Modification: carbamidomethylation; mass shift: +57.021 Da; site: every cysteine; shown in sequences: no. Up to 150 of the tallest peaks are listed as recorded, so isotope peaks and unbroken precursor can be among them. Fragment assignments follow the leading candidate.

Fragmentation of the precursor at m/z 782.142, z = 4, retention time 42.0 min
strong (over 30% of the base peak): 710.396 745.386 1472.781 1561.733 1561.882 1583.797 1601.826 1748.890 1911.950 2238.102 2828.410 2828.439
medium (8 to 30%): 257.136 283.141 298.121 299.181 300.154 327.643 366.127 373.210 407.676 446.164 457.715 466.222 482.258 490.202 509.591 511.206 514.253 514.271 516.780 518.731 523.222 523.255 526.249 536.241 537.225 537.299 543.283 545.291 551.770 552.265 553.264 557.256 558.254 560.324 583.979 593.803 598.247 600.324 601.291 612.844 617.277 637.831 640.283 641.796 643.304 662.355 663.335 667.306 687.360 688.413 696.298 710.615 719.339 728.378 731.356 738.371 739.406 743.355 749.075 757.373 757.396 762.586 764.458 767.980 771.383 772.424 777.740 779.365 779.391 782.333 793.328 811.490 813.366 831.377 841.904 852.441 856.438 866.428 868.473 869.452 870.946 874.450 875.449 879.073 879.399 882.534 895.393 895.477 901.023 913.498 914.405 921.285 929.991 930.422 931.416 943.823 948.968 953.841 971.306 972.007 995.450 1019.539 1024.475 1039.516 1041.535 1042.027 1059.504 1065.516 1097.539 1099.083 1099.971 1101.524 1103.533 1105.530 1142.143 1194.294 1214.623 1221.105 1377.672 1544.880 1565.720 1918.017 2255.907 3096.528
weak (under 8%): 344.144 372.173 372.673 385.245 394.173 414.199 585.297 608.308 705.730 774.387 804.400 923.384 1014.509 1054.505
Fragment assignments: 283.141 -> int. NAP; 385.245 -> int. TLGI; 514.271 -> y5; 516.780 -> y10++; 543.283 -> int. PSSTLG; 553.264 -> int. IYFE; 637.831 -> y12++; 687.360 -> y13++; 710.396 -> y7; 728.378 -> y14-NH3++; 743.355 -> b7; 856.438 -> y24+++; 866.428 -> y16-NH3++; 895.477 -> y9; 931.416 -> b9; 1041.535 -> y19++; 1042.027 -> y19++ iso1; 1101.524 -> b11; 1214.623 -> b12; 1377.672 -> b13; 1472.781 -> y14; 1583.797 -> y15-H2O; 1601.826 -> y15; 1748.890 -> y16; 1911.950 -> y17
Match: ICGLDPSSTLGIYFEVVNQHNAPVPQGGR (0.99)
Modifications: only the fixed ones
Species: Mus musculus
Precursor neutral mass: 3124.539 Da

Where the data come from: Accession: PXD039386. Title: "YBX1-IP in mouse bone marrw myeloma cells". This sample is of Mus musculus origin. Experimental condition: material: bone marrow myeloma cells; treatment: immunoprecipitation with anti-YBX1 antibody; extract: YBX1 immunoprecipitate, in-gel trypsin digest. The peptides come from proteins digested with trypsin. MS2 spectra: CID, acquired on Q Exactive HF.